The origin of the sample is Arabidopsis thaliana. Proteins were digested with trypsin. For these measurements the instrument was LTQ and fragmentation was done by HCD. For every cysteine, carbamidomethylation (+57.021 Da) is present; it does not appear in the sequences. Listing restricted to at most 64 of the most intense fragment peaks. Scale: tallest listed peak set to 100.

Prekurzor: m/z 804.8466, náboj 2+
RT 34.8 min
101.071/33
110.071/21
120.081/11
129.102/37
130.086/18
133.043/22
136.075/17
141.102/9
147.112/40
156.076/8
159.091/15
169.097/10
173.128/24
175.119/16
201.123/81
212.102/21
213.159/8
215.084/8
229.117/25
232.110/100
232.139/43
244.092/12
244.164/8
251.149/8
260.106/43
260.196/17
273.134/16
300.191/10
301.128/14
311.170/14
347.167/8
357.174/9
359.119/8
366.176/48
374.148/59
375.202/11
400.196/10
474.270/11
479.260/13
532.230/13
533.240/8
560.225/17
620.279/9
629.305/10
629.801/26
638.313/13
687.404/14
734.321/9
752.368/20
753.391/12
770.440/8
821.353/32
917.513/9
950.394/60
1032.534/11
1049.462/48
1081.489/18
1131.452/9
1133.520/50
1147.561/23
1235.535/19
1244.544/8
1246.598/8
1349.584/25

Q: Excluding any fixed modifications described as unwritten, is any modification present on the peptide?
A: No.

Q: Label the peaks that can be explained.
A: y1 +R (175.119) | y2 +G (232.139) | y3 +D (347.167) | y4 +W (533.240) | y5 +S (620.279) | y6 +N (734.321) | y7 +S (821.353) | y8 +E (950.394) | y9 +V (1049.462) | y10 +W (1235.535) | y11 +N (1349.584) | b2 +CV (260.106) | b3 +N (374.148) | b4 +W (560.225) | a1 (133.043) | a2 (232.110) | a4 (532.230) | internal VNW (400.196) | immonium W (159.091)

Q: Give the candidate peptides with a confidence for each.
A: CVNWVESNSWDGR
Certainty: 0.99

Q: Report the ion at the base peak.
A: It is a2 at m/z 232.110: the first 2 residues (CV), charge 1+, minus CO.

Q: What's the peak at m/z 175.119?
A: The signal at m/z 175.119 is annotated y1: the last residue (R), charge 1+.

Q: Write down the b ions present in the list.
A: b2, b3 and b4.

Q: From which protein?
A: Hydroxymethylglutaryl-CoA synthase (HMGS, P54873), residues 127 to 139; number of other genes with the same peptide: 1.